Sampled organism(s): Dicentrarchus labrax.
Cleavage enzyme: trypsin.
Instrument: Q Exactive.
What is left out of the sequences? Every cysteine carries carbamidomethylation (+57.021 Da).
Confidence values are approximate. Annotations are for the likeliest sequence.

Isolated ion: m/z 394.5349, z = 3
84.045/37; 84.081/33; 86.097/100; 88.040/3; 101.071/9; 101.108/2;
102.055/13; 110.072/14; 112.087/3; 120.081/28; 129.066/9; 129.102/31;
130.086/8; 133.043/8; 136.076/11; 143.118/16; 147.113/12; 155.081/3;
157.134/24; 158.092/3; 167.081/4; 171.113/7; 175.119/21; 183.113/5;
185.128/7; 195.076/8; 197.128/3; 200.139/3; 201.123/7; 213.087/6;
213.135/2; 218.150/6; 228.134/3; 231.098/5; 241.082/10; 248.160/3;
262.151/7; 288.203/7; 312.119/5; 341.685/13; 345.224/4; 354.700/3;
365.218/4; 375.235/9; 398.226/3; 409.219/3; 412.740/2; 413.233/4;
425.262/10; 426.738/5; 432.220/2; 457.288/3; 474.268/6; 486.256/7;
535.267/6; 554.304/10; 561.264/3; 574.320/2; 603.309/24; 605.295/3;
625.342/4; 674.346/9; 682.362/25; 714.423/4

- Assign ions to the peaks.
  175.119 y1 +R, 288.203 y2 +L, 425.262 y3 +H, 213.135 y3^2, 554.304 y4 +E, 625.342 y5 +A, 682.362 y6 +G, 341.685 y6^2, 398.226 y7^2 +L, 426.738 y8^2 +G, 158.092 y1-NH3, 241.082 b2-H2O, 312.119 b3-H2O, 102.055 a1, 231.098 a2, 228.134 internal GLG, 84.045 imm. E-H2O, 86.097 imm. L/I, 110.072 imm. H, 112.087 imm. R-NH3

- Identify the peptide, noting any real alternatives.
  EEAGLGAEHLR
How sure: 0.99

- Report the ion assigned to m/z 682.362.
  m/z 682.362 = y6; the last 6 residues (GAEHLR), charge 1+.

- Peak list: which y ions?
  y1, y2, y3, y4, y5, y6, y7 and y8.

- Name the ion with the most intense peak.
  The peak at m/z 86.097 is the ion imm. L/I, which here means the immonium ion of leucine or isoleucine.